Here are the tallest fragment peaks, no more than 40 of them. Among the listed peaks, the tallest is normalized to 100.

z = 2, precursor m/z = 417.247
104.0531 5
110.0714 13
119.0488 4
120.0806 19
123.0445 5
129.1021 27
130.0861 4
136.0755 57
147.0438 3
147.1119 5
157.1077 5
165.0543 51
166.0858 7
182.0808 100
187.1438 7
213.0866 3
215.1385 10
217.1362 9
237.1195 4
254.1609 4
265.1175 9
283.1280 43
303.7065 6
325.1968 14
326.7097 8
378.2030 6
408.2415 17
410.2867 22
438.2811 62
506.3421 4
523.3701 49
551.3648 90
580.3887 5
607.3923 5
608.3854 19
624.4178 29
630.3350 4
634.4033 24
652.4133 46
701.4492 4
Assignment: RPAILTY - near certain
Mods: none
Monoisotopic mass: 832.4807 Da
Matched intensity: 74%
Bonds covered: 5 of 6
Measured neutral mass: 832.479 Da
Stretches of unproven order: R1-P2
Labelled peaks:
- 182.0808: y1
- 283.1280: y2
- 254.1609: b2
- 325.1968: b3
- 438.2811: b4
- 551.3648: b5
- 652.4133: b6
- 326.7097: b6(2+)
- 265.1175: y2-H2O
- 378.2030: y3-H2O
- 634.4033: b6-H2O
- 410.2867: a4
- 523.3701: a5
- 624.4178: a6
- 408.2415: precursor-H2O(2+)
- 187.1438: internal LT-CO
- 215.1385: internal LT
- 136.0755: immonium Y

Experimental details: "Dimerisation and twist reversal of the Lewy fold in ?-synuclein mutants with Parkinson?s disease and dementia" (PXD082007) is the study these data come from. Organism: Homo sapiens. Experimental condition: material: brain; extract: sarkosyl-insoluble fraction; method: label-free LC-MS/MS, Q Exactive Plus. Digestion: trypsin. Spectra were acquired by HCD fragmentation.